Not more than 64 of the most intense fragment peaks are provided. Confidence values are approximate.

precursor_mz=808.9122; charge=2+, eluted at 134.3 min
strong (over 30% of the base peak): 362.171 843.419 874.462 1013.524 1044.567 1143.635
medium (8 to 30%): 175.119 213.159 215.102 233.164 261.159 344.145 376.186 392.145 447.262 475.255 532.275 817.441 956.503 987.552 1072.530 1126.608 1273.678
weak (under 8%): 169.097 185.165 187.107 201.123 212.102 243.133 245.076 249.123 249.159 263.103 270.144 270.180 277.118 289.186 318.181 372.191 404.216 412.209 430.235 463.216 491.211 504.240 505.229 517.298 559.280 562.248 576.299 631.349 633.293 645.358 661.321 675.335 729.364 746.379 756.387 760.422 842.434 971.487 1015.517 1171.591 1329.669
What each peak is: {"y7": 843.419, "y9": 1013.524, "y10": 1126.608, "b2": 215.102, "b3": 344.145, "DEF internal": 392.145, "y8": 956.503, "y11": 1273.678, "y1": 175.119, "a2": 187.107, "DEFL internal": 505.229, "b4": 491.211, "a4": 463.216, "b6": 661.321, "b7-H2O": 756.387, "y4": 504.240, "FLG internal": 318.181}
Call: VDEFLGLPLEEAER (confident)
Modifications: none
Molecular formula: C72H113N17O25
Precursor mass error: +0.3 ppm
Intensity explained: 41%
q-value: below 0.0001
Protein: sulfiredoxin (aq_324, O66661)
Organism: Aquifex aeolicus
Measured neutral mass: 1615.810 Da
Likely interfering peptide: VDFIVGIGGGSVLDAAK, 2+, precursor 809.45. Ions: y3 289.186, b3 362.171, y4 404.216, b4 475.255, y5 517.298, y8 760.422, y9 817.441, y10 874.462, y11 987.552, y12 1044.567, y13 1143.635

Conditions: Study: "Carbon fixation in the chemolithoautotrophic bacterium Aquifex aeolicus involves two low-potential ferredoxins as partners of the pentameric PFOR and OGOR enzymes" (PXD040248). Biological source: Aquifex aeolicus. Experimental condition: strain: VF5; material: cells; medium: SME mineral medium with thiosulfate under H2/CO2; time: late exponential phase; extract: total protein extract (5% SDS), S-Trap digestion. Protease for the digest: trypsin. Precursors were fragmented using HCD; instrument: Q Exactive.